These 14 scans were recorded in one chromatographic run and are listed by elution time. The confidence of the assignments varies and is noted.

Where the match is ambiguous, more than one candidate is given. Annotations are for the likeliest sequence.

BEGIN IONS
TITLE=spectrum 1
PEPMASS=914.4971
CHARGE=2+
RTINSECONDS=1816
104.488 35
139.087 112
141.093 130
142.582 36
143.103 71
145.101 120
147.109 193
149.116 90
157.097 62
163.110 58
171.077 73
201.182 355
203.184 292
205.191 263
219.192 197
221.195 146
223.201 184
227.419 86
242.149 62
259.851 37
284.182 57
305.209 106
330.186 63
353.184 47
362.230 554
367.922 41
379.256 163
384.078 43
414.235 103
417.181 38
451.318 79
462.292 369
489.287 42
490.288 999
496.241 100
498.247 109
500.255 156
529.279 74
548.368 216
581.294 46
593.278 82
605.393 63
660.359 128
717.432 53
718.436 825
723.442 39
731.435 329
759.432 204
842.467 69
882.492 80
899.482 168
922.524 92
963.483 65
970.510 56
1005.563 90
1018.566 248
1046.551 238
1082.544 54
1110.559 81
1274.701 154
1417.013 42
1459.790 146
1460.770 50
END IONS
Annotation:
- 490.288: b(2)
- 718.436: y(4)
- 362.230: b(1)
- 462.292: a(2)
- 731.435: a(5)
- 1046.551: b(8)-CH4SO
- 548.368: y(2)
- 759.432: b(5)
- 899.482: b(7)-CH4SO
- 1274.701: y(10)-CH4SO
- 660.359: b(4)
- 305.209: cleaved tag
- 922.524: y(6)
- 1005.563: y(7)-CH4SO
- 1110.559: b(8)
- 882.492: parent-CH4SO^2
- 451.318: y(1)
- 842.467: b(6)-CH4SO
- 963.483: b(7)
- 605.393: y(3)
- 417.181: int P[Oxidation]GVM[Oxidation]
Match: [iTRAQ8plex]-GQP[Oxidation]GVM[Oxidation]GFP[Oxidation]GPK[iTRAQ8plex] [75%]

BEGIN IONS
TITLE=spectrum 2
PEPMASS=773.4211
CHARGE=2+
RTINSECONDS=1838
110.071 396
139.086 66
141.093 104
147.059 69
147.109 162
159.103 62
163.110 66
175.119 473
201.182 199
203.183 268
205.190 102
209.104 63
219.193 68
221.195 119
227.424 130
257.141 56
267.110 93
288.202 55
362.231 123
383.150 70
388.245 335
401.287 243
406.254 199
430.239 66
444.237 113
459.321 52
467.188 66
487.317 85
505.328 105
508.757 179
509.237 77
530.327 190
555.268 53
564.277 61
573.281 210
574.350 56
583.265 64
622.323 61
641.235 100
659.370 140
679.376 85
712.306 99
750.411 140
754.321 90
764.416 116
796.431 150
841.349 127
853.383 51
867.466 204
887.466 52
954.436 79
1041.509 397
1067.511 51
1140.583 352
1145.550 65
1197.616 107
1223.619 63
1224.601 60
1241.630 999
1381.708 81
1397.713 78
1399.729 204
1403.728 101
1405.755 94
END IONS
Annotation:
- 175.119: y(1)
- 1041.509: y(8)
- 110.071: Imm-H
- 1140.583: y(9)
- 401.287: y(3)
- 573.281: b(7)^2
- 867.466: y(7)
- 406.254: b(1)
- 530.327: y(4)
- 508.757: b(6)^2
- 796.431: y(6)
- 659.370: y(5)
- 750.411: b(4)
- 764.416: parent-H2O^2
- 444.237: b(5)^2
- 505.328: b(2)
- 267.110: int HE
- 487.317: b(2)-H2O
- 679.376: b(3)
- 509.237: int HEEL
- 383.150: int C[Propionamide]AH
- 467.188: int AHEE
- 1145.550: b(7)
- 209.104: int AH
- 564.277: b(7)-H2O^2
- 288.202: y(2)
- 887.466: b(5)
Match: [iTRAQ8plex]-TVC[Propionamide]AHEELLR [90%]
Protein's organism: Capra hircus
Order taken from the database: none

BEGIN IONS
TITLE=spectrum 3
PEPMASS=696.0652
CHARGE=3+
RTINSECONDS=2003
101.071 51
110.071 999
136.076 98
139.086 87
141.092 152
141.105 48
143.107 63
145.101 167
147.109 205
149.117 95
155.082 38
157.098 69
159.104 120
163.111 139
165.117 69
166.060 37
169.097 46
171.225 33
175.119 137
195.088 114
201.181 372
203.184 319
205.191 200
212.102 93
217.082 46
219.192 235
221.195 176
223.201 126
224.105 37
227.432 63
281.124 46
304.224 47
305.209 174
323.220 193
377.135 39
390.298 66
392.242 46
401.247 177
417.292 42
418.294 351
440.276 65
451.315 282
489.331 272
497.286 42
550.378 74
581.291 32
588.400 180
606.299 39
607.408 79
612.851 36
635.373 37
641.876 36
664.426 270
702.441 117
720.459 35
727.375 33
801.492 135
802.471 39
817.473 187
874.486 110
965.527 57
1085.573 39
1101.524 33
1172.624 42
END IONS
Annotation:
- 110.071: Imm-H
- 418.294: b(1)
- 451.315: y(1)
- 489.331: b(2)
- 664.426: y(4)
- 817.473: b(5)
- 588.400: b(3)
- 401.247: y(5)^2
- 305.209: cleaved tag
- 801.492: y(5)
- 702.441: b(4)
- 195.088: int HG
- 874.486: b(6)
- 212.102: int PN
- 607.408: y(3)
- 550.378: y(2)
- 157.098: int GV
- 390.298: a(1)
- 1172.624: b(9)
- 1085.573: b(8)
- 606.299: int PNSLHG
- 155.082: int GP
- 635.373: y(10)^2
Match: [iTRAQ8plex]-LAVNN[Deamidated]GPNSLHGGVK[iTRAQ8plex] [99%]
Protein's organism: Capra hircus
Order taken from the database: P7-N8

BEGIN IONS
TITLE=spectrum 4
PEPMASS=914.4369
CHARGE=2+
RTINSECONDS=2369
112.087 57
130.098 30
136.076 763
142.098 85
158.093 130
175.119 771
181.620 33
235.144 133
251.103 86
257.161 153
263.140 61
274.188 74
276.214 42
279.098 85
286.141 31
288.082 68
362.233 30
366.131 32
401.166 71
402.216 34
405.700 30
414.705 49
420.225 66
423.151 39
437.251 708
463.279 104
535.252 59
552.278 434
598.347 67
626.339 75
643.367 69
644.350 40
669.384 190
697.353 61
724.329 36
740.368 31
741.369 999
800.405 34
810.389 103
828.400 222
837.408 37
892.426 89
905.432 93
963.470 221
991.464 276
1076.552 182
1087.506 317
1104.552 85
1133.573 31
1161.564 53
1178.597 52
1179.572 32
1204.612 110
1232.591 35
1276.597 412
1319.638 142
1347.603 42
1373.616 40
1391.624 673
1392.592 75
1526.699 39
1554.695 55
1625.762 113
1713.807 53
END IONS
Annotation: none made
Match: unknown

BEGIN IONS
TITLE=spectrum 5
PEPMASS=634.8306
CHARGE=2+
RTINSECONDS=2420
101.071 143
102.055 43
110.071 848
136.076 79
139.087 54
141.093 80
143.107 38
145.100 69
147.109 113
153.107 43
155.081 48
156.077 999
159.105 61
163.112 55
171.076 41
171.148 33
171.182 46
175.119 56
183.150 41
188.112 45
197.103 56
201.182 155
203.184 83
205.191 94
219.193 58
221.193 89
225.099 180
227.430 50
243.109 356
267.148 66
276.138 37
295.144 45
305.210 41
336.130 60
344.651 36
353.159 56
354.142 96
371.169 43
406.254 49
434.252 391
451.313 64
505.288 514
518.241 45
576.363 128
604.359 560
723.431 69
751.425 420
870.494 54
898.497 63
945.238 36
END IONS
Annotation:
- 156.077: y(1)
- 110.071: Imm-H
- 604.359: b(3)
- 505.288: b(2)
- 751.425: b(4)
- 434.252: b(1)
- 243.109: y(2)
- 225.099: y(2)-H2O
- 101.071: Imm-Q
- 576.363: a(3)
- 354.142: y(3)-NH3
- 723.431: a(4)
- 267.148: int FF-CO
- 898.497: b(5)
- 353.159: y(3)-H2O
- 406.254: a(1)
- 295.144: int FF
- 518.241: y(4)
- 371.169: y(3)
- 102.055: Imm-E
Match: [iTRAQ8plex]-EAVFFQSH [99%]
Protein's organism: Capra hircus
Order taken from the database: none

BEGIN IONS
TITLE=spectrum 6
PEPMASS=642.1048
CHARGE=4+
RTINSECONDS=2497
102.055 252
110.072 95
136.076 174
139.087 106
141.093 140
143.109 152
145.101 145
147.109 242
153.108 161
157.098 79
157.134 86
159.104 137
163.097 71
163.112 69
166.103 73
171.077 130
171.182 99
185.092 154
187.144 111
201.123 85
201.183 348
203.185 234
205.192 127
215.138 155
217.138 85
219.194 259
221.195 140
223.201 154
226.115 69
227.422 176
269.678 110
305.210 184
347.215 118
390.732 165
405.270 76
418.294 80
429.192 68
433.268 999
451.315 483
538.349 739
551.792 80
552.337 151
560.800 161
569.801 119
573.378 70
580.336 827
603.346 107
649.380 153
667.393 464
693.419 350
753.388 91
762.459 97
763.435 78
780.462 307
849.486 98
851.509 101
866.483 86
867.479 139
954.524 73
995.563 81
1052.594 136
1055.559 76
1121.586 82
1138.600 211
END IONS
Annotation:
- 433.268: b(1)
- 580.336: b(2)
- 538.349: y(2)
- 451.315: y(1)
- 667.393: y(3)
- 693.419: b(3)
- 780.462: b(4)
- 102.055: Imm-E
- 1138.600: b(8)-H2O
- 305.210: cleaved tag
- 215.138: int TI
- 649.380: y(3)-H2O
- 552.337: a(2)
- 867.479: b(5)
- 1052.594: y(8)
- 187.144: int TI-CO
- 269.678: y(2)^2
- 851.509: y(5)
- 849.486: y(14)^2
- 762.459: b(4)-H2O
- 201.123: int LS
- 995.563: y(7)
- 763.435: b(4)-NH3
- 1055.559: b(7)
- 405.270: a(1)
- 954.524: b(6)
Match: [iTRAQ8plex]-QFLSSSTTISRGGSALESK[iTRAQ8plex] at M+1 [99%]
Order taken from the database: T8-R11, G13-S14, A15-L16

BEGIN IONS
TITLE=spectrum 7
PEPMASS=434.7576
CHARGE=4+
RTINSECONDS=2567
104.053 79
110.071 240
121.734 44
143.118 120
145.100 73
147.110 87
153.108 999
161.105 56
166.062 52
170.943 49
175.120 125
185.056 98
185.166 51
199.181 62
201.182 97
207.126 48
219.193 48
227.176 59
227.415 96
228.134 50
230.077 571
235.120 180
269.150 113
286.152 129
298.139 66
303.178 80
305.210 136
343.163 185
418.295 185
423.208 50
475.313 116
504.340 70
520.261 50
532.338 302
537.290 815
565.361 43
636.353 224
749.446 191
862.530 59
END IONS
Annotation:
- 537.290: y(4)
- 230.077: int NN[Deamidated]
- 532.338: b(3)
- 110.071: Imm-H
- 636.353: y(5)
- 749.446: y(6)
- 418.295: b(1)
- 343.163: int INN[Deamidated]
- 235.120: int PH
- 286.152: y(2)-NH3
- 175.120: y(1)
- 475.313: b(2)
- 269.150: y(4)^2
- 303.178: y(2)
- 504.340: a(3)
- 199.181: int IL-CO
- 227.176: int IL
- 862.530: y(7)
- 423.208: y(3)-NH3
- 520.261: y(4)-NH3
- 228.134: int IN
- 207.126: int PH-CO
Match: [iTRAQ8plex]-LGGINN[Deamidated]ILVPHQR [45%] / [iTRAQ8plex]-LGGIN[Deamidated]NILVPHQR [40%]

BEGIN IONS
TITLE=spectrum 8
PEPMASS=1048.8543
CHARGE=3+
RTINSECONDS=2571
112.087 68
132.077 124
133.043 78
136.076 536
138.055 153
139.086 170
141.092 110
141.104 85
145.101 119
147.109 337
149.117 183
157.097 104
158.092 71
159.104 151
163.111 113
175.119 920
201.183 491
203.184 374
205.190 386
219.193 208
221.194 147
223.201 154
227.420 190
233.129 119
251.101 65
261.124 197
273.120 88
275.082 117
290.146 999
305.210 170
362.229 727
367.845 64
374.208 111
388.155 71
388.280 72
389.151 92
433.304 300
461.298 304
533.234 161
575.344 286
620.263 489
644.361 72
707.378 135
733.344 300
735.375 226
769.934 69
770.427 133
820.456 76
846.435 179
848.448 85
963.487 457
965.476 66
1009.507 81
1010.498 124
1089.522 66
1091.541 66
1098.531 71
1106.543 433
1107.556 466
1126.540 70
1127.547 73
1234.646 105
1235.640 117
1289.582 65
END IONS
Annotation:
- 290.146: y(2)
- 175.119: y(1)
- 362.229: b(1)
- 136.076: Imm-Y
- 620.263: y(6)
- 1107.556: y(10)+i
- 963.487: b(6)
- 1106.543: y(10)
- 461.298: b(2)
- 733.344: y(7)
- 433.304: a(2)
- 575.344: b(3)
- 735.375: b(4)
- 261.124: int PY
- 846.435: y(8)
- 305.210: cleaved tag
- 533.234: y(5)
- 707.378: a(4)
- 1010.498: b(13)-H2O^2
- 233.129: int PY-CO
- 275.082: int NC[Carbamidomethyl]
- 374.208: int PYL
- 389.151: int C[Carbamidomethyl]ID
- 273.120: y(2)-NH3
- 848.448: b(5)
- 1009.507: y(9)
- 133.043: Imm-C(cam)
- 1127.547: b(7)+i
- 158.092: y(1)-NH3
- 1126.540: b(7)
- 769.934: y(11)^2
- 112.087: Imm-R-NH3
- 1089.522: y(10)-NH3
- 251.101: int YS
Match: [iTRAQ8plex]-GVNC[Carbamidomethyl]IDYYSGGDK[iTRAQ8plex]PYLISGADDR at M+1 [99%]
Order taken from the database: Y8-D12, G19-D21

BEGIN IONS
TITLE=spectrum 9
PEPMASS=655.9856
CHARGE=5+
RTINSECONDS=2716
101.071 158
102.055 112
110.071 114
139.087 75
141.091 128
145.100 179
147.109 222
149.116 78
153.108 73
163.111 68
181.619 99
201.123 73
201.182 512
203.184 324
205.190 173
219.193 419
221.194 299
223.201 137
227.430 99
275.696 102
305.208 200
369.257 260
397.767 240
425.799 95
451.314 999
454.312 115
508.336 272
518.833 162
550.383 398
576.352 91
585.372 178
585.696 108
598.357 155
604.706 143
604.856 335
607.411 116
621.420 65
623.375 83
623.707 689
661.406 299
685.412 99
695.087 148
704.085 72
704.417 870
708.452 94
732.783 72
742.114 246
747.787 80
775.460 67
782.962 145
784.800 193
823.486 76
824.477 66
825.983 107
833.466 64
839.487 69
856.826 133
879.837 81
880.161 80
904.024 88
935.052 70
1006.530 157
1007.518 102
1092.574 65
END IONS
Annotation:
- 451.314: y(1)
- 623.707: b(8)^3
- 550.383: y(2)
- 604.856: b(5)^2
- 661.406: b(6)^2
- 369.257: b(1)^2
- 742.114: b(11)^3
- 784.800: b(12)^3
- 585.372: b(7)^3
- 518.833: b(3)^2
- 101.071: Imm-Q
- 856.826: b(14)^3
- 102.055: Imm-E
- 275.696: y(2)^2
- 425.799: b(2)^2
- 708.452: y(4)
- 823.486: y(5)
- 935.052: b(8)^2
- 621.420: y(3)
Match: [iTRAQ8plex]-K[iTRAQ8plex]LE[Carbamidomethyl]GDLK[iTRAQ8plex]DLELQTDSAVK[iTRAQ8plex] [35%] / [iTRAQ8plex]-K[iTRAQ8plex]LEGD[Carbamidomethyl]LK[iTRAQ8plex]DLELQTDSAVK[iTRAQ8plex] [35%]

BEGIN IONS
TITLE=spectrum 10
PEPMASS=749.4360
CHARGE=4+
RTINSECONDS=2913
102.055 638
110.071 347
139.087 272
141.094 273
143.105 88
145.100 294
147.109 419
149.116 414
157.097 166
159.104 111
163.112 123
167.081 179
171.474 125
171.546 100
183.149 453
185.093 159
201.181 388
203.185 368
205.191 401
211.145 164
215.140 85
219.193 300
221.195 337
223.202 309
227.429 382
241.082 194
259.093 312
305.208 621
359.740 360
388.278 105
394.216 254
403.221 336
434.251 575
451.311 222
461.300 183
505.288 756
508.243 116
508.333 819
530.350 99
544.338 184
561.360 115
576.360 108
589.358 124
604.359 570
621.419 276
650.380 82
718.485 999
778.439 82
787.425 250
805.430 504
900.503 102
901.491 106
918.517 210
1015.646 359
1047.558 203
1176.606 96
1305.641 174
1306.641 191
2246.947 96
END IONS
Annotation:
- 718.485: y(4)
- 508.333: y(2)
- 505.288: b(2)
- 102.055: Imm-E
- 434.251: b(1)
- 604.359: b(3)
- 805.430: b(5)
- 183.149: int IP-CO
- 359.740: y(4)^2
- 1015.646: y(7)
- 259.093: int EE
- 621.419: y(3)
- 787.425: b(5)-H2O
- 451.311: y(1)
- 918.517: b(6)
- 1047.558: b(7)
- 241.082: int EE-H2O
- 1306.641: b(9)+i
- 167.081: int PS-H2O
- 1305.641: b(9)
- 157.097: int PS-CO
- 211.145: int IP
- 185.093: int PS
- 561.360: int QK[iTRAQ8plex]
- 576.360: a(3)
- 901.491: b(6)-NH3
- 900.503: b(6)-H2O
- 1176.606: b(8)
Match: [iTRAQ8plex]-EAVNSLEEEIQK[iTRAQ8plex]PSIPLGK[iTRAQ8plex] at M+1 [98%]
Order taken from the database: N4-S5, I10-K12, P13-I15

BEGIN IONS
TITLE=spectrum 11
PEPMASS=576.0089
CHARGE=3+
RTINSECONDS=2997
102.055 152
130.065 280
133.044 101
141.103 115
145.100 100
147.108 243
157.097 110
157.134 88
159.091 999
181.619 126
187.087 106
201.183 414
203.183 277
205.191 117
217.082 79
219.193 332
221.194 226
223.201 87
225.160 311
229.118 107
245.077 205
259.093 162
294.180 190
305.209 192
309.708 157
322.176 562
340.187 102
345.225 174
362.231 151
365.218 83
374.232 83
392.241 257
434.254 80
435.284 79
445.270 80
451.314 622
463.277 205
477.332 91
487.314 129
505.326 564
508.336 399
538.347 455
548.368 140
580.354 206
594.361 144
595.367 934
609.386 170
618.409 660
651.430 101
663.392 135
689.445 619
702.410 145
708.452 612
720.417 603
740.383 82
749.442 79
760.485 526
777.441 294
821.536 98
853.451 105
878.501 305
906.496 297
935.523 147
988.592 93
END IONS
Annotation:
- 618.409: b(3)
- 451.314: y(1)
- 689.445: b(4)
- 720.417: y(4)-H2O
- 505.326: b(2)
- 760.485: b(5)
- 538.347: y(2)
- 392.241: b(1)
- 305.209: cleaved tag
- 609.386: y(3)
- 102.055: Imm-E
- 487.314: b(2)-H2O
- 853.451: y(5)
- 988.592: b(7)
- 477.332: a(2)
Match: [iTRAQ8plex]-SILAAIDEASK[iTRAQ8plex] [99%]
Order taken from the database: none

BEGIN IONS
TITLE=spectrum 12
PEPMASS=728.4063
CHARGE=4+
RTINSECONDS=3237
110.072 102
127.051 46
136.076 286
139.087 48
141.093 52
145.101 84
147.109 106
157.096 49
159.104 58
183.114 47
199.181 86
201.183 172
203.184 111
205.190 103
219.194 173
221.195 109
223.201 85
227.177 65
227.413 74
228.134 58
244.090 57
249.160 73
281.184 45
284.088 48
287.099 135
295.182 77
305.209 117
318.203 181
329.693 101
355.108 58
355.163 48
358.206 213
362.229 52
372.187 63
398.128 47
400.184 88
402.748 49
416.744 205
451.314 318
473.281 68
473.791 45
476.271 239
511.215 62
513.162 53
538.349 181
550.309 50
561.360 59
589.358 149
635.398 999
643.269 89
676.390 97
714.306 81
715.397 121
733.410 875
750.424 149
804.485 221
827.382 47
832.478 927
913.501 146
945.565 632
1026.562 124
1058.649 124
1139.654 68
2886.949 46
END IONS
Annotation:
- 635.398: y(3)
- 832.478: b(6)
- 733.410: b(5)
- 945.565: b(7)
- 451.314: y(1)
- 136.076: Imm-Y
- 476.271: b(2)
- 804.485: a(6)
- 318.203: y(3)^2
- 538.349: y(2)
- 750.424: y(4)
- 589.358: b(3)
- 287.099: int N[Deamidated]GN
- 1058.649: b(8)
- 1026.562: y(6)
- 715.397: b(5)-H2O
- 305.209: cleaved tag
- 676.390: b(4)
- 1139.654: y(7)
- 372.187: int NISG
- 561.360: a(3)
- 228.134: int NI
- 244.090: int GGE
- 362.229: b(1)
- 157.096: int GV
Match: [iTRAQ8plex]-GNISGVLIAGGEN[Deamidated]GNIILYDPSK[iTRAQ8plex] [60%] / [iTRAQ8plex]-GNISGVLIAGGENGNIILYDPSK[iTRAQ8plex] at M+1 [20%] / [iTRAQ8plex]-GNISGVLIAGGENGN[Deamidated]IILYDPSK[iTRAQ8plex] [10%]

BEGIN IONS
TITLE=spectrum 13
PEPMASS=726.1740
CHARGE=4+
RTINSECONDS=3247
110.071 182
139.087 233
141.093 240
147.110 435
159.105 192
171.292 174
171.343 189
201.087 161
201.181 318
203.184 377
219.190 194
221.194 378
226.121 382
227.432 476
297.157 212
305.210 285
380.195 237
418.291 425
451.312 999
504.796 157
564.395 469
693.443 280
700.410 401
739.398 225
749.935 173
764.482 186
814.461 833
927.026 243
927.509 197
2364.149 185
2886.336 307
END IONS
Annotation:
- 451.312: y(1)
- 814.461: b(8)^2
- 564.395: y(2)
- 418.291: b(1)
- 700.410: b(6)^2
- 305.210: cleaved tag
- 693.443: y(3)
- 927.026: b(10)^2
- 739.398: b(3)
- 764.482: y(4)
- 749.935: b(7)^2
Match: [iTRAQ8plex]-LC[Propionamide]FLDK[iTRAQ8plex]VEPQATIAEIK[iTRAQ8plex] [75%]

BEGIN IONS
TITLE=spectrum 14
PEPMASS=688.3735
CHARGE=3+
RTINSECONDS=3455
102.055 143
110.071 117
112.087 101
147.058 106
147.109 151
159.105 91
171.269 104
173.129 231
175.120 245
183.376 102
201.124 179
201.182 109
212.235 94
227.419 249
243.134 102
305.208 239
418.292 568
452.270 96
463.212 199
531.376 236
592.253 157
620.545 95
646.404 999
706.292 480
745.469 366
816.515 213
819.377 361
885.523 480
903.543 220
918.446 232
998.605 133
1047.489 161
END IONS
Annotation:
- 646.404: b(3)
- 418.292: b(1)
- 706.292: y(5)
- 885.523: b(6)-H2O
- 745.469: b(4)
- 819.377: y(6)
- 175.120: y(1)
- 531.376: b(2)
- 918.446: y(7)
- 173.129: int SL-CO
- 903.543: b(6)
- 816.515: b(5)
- 463.212: y(3)
- 201.124: int SL
- 1047.489: y(8)
- 592.253: y(4)
- 102.055: Imm-E
- 998.605: b(7)-H2O
- 243.134: int LE
- 112.087: Imm-R-NH3
Match: [iTRAQ8plex]-ILDVASLEVLNEC[Propionamide]NR [75%]

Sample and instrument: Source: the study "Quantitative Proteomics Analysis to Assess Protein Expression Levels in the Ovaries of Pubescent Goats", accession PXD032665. Derived from Capra hircus. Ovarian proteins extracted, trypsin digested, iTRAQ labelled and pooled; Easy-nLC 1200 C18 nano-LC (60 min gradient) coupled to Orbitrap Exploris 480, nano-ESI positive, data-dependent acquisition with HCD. Recorded for this sample: strain: Anhui white goat; material: ovary; itraq mix: prepubertal and pubertal ovaries. Peptides were produced with trypsin as the protease.